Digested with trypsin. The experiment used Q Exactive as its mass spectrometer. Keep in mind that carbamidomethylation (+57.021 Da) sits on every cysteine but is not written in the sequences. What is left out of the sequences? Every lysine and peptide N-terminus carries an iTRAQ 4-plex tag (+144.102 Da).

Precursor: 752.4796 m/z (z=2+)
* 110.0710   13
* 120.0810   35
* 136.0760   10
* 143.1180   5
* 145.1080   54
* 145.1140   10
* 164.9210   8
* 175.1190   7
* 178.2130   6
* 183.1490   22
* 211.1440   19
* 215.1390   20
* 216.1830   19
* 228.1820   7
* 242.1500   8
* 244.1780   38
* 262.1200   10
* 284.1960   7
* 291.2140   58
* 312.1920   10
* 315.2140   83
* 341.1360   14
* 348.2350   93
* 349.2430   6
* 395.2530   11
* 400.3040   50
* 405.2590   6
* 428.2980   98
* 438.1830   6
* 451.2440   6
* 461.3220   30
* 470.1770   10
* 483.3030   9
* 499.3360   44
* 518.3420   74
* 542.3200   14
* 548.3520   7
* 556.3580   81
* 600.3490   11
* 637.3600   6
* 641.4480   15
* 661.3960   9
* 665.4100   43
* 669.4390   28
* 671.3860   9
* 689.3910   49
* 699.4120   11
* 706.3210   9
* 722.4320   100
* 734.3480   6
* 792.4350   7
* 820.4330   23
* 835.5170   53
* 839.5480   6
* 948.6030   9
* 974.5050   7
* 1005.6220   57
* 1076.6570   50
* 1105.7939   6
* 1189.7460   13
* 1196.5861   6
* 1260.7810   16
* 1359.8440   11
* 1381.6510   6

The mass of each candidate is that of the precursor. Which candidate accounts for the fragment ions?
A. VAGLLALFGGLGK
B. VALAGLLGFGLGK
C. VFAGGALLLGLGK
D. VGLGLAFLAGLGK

Option B, VALAGLLGFGLGK. Matched b and y ion counts: 11 for A, 19 for B, 6 for C and 6 for D.

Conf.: 99%
Fragment assignments:
* 120.0810 = imm F
* 145.1080 = cleaved tag
* 216.1830 = a1
* 242.1500 = int LAG
* 244.1780 = b1
* 262.1200 = int GFG
* 284.1960 = int GLL
* 291.2140 = y1
* 315.2140 = b2
* 348.2350 = y2
* 400.3040 = a3
* 428.2980 = b3
* 461.3220 = y3
* 499.3360 = b4
* 518.3420 = y4
* 556.3580 = b5
* 641.4480 = a6
* 665.4100 = y5
* 669.4390 = b6
* 722.4320 = y6
* 835.5170 = y7
* 839.5480 = b8
* 948.6030 = y8
* 1005.6220 = y9
* 1076.6570 = y10
* 1189.7460 = y11
* 1260.7810 = y12